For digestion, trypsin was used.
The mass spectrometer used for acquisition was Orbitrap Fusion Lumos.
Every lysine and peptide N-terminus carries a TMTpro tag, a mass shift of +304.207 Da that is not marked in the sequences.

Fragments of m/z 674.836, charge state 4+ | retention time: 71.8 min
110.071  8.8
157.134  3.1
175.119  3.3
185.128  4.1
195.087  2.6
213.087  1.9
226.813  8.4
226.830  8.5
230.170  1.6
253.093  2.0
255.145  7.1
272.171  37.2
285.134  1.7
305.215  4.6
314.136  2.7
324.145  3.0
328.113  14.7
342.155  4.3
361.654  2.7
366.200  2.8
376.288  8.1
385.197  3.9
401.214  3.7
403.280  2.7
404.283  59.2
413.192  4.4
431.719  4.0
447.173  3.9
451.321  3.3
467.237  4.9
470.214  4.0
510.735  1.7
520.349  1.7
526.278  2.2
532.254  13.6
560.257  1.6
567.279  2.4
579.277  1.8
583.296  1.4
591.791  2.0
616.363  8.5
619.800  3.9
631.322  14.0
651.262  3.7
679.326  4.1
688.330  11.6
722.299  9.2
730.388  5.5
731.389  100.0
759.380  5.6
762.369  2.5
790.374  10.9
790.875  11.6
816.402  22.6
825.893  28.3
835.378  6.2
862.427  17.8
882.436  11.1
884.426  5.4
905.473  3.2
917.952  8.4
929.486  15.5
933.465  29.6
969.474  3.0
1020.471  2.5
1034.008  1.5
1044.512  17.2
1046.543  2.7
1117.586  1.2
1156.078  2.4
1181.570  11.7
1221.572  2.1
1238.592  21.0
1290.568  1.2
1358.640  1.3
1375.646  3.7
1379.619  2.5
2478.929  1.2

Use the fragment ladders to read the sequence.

The precursor ion (m/z 674.836, charge 4+) has a neutral mass of 2695.315 Da.

y series | from C-terminus | start H2O + H+ (19.018):
y1 175.119: +156.101 = R
y2 272.171: +97.052 = P
y3 401.214: +129.043 = E
y4 532.254: +131.040 = M
y5 631.322: +99.068 = V
y6 759.380: +128.058 = Q
y7 816.402: +57.022 = G
y8 929.486: +113.084 = L/I
y9 1044.512: +115.026 = D
y10 1181.570: +137.058 = H
y11 1238.592: +57.022 = G
y12 1375.646: +137.054 = H
Whole peptide (MH+) minus the last y ion: 1320.68 = a gap (residues unknown)

b ions, from the N-terminus, starting at a proton (1.007):
b1 404.283: +403.276 = V with the terminal +304.21
b3 616.363: +212.080 = possibly D + P
b4 731.389: +115.026 = D
b5 862.427: +131.038 = M
b6 933.465: +71.038 = A
b7 1046.543: +113.078 = L/I
b8 1117.586: +71.043 = A

The complement of y 1375.646 lies 204.10 from b 1117.586: possibly F + G

The steps fix V<gap 212.080>DMALA<gap 204.10>HGHDLGQVMEPR, where a mass stands for residues that they leave open. Any L could be I.

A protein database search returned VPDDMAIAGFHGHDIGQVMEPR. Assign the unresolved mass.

The gap of 212.080 is PD, calculated 212.080.
The gap of 204.10 is GF, calculated 204.090.
Total: 2695.317 Da calculated, 2695.315 Da from the precursor.

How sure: 99%
Annotation: [(175.119, "y1"), (272.171, "y2"), (401.214, "y3"), (532.254, "y4"), (631.322, "y5"), (759.380, "y6"), (816.402, "y7"), (929.486, "y8"), (1044.512, "y9"), (1181.570, "y10"), (1238.592, "y11"), (619.800, "y11 2+"), (1375.646, "y12"), (688.330, "y12 2+"), (790.374, "y14 2+"), (825.893, "y15 2+"), (882.436, "y16 2+"), (917.952, "y17 2+"), (404.283, "b1"), (616.363, "b3"), (731.389, "b4"), (862.427, "b5"), (933.465, "b6"), (1046.543, "b7"), (1117.586, "b8"), (884.426, "b14 2+"), (969.474, "b16 2+"), (255.145, "y2-NH3"), (1221.572, "y11-NH3"), (679.326, "y12-H2O 2+"), (376.288, "a1"), (905.473, "a6"), (157.134, "int AI-CO"), (185.128, "int AI"), (195.087, "int HG"), (213.087, "int PD"), (253.093, "int HD"), (285.134, "int FH"), (328.113, "int PDD"), (342.155, "int GFH"), (413.192, "int AGFH"), (447.173, "int HGHD"), (110.071, "immonium H"), (305.215, "cleaved tag"), (790.875, "y14 2+ isotope")]